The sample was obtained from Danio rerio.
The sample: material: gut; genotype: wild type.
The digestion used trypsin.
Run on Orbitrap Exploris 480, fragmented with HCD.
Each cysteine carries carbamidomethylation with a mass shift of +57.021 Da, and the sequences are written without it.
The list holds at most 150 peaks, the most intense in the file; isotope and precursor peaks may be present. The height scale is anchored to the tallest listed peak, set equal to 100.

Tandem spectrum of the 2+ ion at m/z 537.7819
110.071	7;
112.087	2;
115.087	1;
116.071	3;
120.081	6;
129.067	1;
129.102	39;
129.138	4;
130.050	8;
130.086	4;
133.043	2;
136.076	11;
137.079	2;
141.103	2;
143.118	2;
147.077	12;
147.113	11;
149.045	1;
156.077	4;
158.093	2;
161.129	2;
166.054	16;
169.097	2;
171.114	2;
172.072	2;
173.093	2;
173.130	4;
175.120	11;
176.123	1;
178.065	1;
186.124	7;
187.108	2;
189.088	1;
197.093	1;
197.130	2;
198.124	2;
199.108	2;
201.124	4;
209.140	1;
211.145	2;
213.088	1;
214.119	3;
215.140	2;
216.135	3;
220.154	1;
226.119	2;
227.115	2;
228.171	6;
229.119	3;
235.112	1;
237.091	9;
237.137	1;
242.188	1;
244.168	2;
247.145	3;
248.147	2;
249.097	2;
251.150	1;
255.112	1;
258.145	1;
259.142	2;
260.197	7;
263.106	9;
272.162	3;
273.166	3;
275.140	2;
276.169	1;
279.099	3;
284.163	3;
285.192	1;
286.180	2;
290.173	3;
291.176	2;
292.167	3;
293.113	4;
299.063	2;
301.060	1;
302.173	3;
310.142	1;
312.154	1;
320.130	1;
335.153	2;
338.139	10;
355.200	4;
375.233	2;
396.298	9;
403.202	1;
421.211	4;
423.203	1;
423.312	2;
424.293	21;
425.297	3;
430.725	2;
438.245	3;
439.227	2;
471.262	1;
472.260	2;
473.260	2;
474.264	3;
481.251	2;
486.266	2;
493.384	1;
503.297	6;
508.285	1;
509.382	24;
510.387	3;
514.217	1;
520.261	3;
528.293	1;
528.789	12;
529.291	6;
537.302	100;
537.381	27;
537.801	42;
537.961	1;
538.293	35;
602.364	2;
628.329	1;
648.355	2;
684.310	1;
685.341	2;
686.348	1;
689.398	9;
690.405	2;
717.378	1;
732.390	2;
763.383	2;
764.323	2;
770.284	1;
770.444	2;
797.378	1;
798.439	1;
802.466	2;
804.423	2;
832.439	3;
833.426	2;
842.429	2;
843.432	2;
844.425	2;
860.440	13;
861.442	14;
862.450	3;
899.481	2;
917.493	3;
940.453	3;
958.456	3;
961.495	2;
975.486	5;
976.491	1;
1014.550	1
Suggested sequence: VNGDSVQTVR
Match confidence: almost certain
Mods: none; Molecular formula: C43H75N15O17; Monoisotopic mass: 1073.5465 Da; Error: +2.5 ppm; Matched intensity: 11%; Backbone bonds with an ion: 8 of 9; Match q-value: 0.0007; Precursor neutral mass: 1073.549 Da; Peptide ends: one end was not made by the enzyme; Order taken from the database: T8-V9
Matched peaks:
imm. R-NH3: 112.087
y1-NH3: 158.093
y1: 175.120
y1 M+1: 176.123
a2: 186.124
b2-NH3: 197.093
b2: 214.119
y3: 375.233
y4-NH3: 486.266
y4: 503.297
y5: 602.364
y6: 689.398
y6 M+1: 690.405
y7: 804.423
y8-NH3: 844.425
y8: 861.442
y8 M+1: 862.450
y9-NH3: 958.456
y9: 975.486
y9 M+1: 976.491